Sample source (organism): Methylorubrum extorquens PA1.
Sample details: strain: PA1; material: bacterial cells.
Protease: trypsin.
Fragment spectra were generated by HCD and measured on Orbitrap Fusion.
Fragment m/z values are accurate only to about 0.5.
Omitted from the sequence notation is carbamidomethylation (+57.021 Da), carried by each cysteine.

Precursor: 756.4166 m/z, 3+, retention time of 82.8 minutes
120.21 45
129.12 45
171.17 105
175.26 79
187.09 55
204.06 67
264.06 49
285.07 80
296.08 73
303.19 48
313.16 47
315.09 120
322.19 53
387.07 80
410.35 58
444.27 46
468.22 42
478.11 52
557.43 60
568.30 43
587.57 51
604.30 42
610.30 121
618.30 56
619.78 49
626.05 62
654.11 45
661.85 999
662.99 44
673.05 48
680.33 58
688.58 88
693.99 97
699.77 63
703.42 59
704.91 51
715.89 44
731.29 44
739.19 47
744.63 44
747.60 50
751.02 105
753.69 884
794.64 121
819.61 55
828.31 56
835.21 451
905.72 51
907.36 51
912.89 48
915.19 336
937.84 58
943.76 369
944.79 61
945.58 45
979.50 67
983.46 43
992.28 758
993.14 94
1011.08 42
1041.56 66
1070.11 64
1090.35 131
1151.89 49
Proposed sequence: VANPGCYPTGAIALLRPLVER [secure, 99%]
Modifications: only the fixed ones
Monoisotopic mass: 2266.2256 Da
Precursor mass error: +1.0 ppm
Cleavages seen: 9 of 20
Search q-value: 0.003
Protein's organism: Methylorubrum extorquens
Order not fixed by the main ion series: V1-A2, T9-G10, A11-E20
Peak assignments:
120.21 45 ?
129.12 45 ?
171.17 105 b2
175.26 79 y1
187.09 55 ?
204.06 67 ?
264.06 49 ?
285.07 80 b3
296.08 73 ?
303.19 48 ?
313.16 47 ?
315.09 120 ?
322.19 53 ?
387.07 80 ?
410.35 58 ?
444.27 46 ?
468.22 42 ?
478.11 52 ?
557.43 60 ?
568.30 43 ?
587.57 51 ?
604.30 42 ?
610.30 121 y16+++
618.30 56 ?
619.78 49 ?
626.05 62 y11++
654.11 45 ?
661.85 999 y18+++
662.99 44 ?
673.05 48 ?
680.33 58 ?
688.58 88 ?
693.99 97 ?
699.77 63 ?
703.42 59 ?
704.91 51 y13++
715.89 44 ?
731.29 44 ?
739.19 47 ?
744.63 44 ?
747.60 50 ?
751.02 105 ?
753.69 884 y14++
794.64 121 ?
819.61 55 ?
828.31 56 ?
835.21 451 y15++
905.72 51 ?
907.36 51 ?
912.89 48 ?
915.19 336 y16++
937.84 58 ?
943.76 369 y17++
944.79 61 ?
945.58 45 ?
979.50 67 ?
983.46 43 ?
992.28 758 y18++
993.14 94 ?
1011.08 42 ?
1041.56 66 ?
1070.11 64 ?
1090.35 131 ?
1151.89 49 ?